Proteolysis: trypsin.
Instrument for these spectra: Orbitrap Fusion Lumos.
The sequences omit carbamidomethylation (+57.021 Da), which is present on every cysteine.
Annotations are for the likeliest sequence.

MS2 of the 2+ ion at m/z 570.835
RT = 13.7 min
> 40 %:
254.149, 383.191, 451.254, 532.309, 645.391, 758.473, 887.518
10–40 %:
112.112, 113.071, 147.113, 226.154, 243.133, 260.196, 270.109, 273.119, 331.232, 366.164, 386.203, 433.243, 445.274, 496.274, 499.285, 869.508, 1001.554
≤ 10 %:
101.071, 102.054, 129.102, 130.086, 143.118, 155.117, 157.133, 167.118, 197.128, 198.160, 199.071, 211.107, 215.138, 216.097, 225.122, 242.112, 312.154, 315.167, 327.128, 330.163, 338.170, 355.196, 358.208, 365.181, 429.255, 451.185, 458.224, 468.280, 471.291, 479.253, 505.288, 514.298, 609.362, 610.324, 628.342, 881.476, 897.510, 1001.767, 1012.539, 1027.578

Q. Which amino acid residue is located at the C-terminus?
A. Lysine, symbol K.

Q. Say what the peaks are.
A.
147.11  y1 +K
260.20  y2 +L
532.31  y5 +NGT
645.39  y6 +I
758.47  y7 +L
199.07  b2 +[Gln->pyro-Glu]-QS
270.11  b3 +A
383.19  b4 +L
496.27  b5 +L
609.36  b6 +I
881.48  b9 +NGT
129.10  y1-H2O
130.09  y1-NH3
514.30  y5-H2O
365.18  b4-H2O
366.16  b4-NH3
479.25  b5-NH3
242.11  a3
355.20  a4
468.28  a5
197.13  TL-H2O internal
215.14  TL internal
273.12  NGT internal
386.20  INGT internal
101.07  immonium Q

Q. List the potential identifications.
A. [Gln->pyro-Glu]-QSALLINGTLK
Probability: 0.99

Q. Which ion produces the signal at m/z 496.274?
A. mz=496.274; ion=b5; description=the first 5 residues (QSALL), charge 1+